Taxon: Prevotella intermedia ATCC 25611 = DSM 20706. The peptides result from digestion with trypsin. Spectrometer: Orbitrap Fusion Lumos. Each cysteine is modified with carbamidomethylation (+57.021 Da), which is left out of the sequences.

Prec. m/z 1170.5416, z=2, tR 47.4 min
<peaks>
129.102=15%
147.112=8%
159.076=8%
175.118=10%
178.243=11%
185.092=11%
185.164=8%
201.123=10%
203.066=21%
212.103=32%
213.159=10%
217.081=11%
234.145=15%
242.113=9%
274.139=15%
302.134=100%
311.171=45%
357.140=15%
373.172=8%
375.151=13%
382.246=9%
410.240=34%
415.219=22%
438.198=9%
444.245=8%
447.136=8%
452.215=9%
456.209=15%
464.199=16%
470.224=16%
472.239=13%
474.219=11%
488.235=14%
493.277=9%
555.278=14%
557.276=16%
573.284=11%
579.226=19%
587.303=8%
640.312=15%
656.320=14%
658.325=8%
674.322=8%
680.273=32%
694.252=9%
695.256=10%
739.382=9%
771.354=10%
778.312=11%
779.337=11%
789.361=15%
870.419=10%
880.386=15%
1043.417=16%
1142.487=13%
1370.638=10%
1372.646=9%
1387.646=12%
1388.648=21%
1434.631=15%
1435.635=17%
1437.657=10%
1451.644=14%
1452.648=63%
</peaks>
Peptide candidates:
- SDVLGTTDVPNVVM(diox)TVTDDDSK (prob. 0.90)
Modifications: dioxidation on M14 | Chemical formula: C95H158N24O42S | Explained intensity: 68% | Bond coverage: 16 of 21 | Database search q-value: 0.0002 | Order not shown by the fragments: S1-D2, T7-D8, P10-V12
Assignments: 147.112 [y1 +K]; 234.145 [y2 +S]; 464.199 [y4 +DD]; 579.226 [y5 +D]; 680.273 [y6 +T]; 779.337 [y7 +V]; 880.386 [y8 +T]; 1043.417 [y9 +M(diox)]; 1142.487 [y10 +V]; 1452.648 [y13 +PNV]; 203.066 [b2 +SD]; 302.134 [b3 +V]; 415.219 [b4 +L]; 472.239 [b5 +G]; 573.284 [b6 +T]; 789.361 [b8 +TD]; 129.102 [y1-H2O]; 1434.631 [y13-H2O]; 1435.635 [y13-NH3]; 555.278 [b6-H2O]; 656.320 [b7-H2O]; 771.354 [b8-H2O]; 870.419 [b9-H2O]; 274.139 [a3]; 444.245 [a5]; 159.076 [internal GT]; 185.164 [internal VL-CO]; 201.123 [internal TV]; 212.103 [internal PN]; 213.159 [internal VL]; 217.081 [internal TD]; 311.171 [internal VPN]; 375.151 [internal GTTD]; 410.240 [internal VPNV]; 447.136 [internal TDDD]